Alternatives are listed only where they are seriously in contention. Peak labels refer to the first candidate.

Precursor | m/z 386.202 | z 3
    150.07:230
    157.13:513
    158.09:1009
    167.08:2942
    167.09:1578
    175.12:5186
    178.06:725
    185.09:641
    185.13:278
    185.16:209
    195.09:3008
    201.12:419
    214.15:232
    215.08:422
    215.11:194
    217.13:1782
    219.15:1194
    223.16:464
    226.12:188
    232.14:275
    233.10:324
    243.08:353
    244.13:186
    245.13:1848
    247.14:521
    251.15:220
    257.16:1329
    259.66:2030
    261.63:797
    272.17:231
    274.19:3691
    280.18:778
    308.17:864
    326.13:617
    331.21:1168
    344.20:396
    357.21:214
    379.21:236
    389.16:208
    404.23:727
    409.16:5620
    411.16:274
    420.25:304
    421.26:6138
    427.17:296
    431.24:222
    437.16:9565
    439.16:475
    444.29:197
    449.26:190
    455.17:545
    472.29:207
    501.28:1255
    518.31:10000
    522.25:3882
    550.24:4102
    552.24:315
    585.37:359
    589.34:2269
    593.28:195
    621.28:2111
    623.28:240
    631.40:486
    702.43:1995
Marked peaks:
* 175.12 = y1
* 274.19 = y2
* 421.26 = y3
* 518.31 = y4
* 259.66 = y4^2
* 589.34 = y5
* 702.43 = y6
* 420.25 = y7^2
* 455.17 = b4
* 158.09 = y1-NH3
* 257.16 = y2-NH3
* 404.23 = y3-NH3
* 501.28 = y4-NH3
* 243.08 = b2-H2O
* 437.16 = b4-H2O
* 550.24 = b5-H2O
* 621.28 = b6-H2O
* 233.10 = a2
* 427.17 = a4
* 157.13 = int(IA-CO)
* 167.09 = int(GH-CO)
* 185.13 = int(IA)
* 195.09 = int(GH)
* 217.13 = int(PF-CO)
* 219.15 = int(FV-CO)
* 223.16 = int(HI-CO)
* 245.13 = int(PF)
* 247.14 = int(FV)
* 251.15 = int(HI)
* 308.17 = int(GHI)
* 326.13 = int(MGH)
* 344.20 = int(PFV)
* 379.21 = int(GHIA)
ID: EMGHIAPFVR (99%)
Modifications: none
Formula: C52H81N15O13S
Matched intensity: 75%
Bonds covered: 7 of 9
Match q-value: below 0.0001
Protein: 2-hydroxychromene-2-carboxylate isomerase (SPO0385, Q5LXG7)
Species: Ruegeria pomeroyi

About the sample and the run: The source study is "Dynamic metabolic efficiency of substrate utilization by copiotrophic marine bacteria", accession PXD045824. Species in the dataset: Alteromonas macleodii and Ruegeria pomeroyi DSS-3. Experimental condition: strain: DSS-3; material: cells; medium: acetate. Proteolytic enzyme: trypsin. Source instrument: Orbitrap Fusion.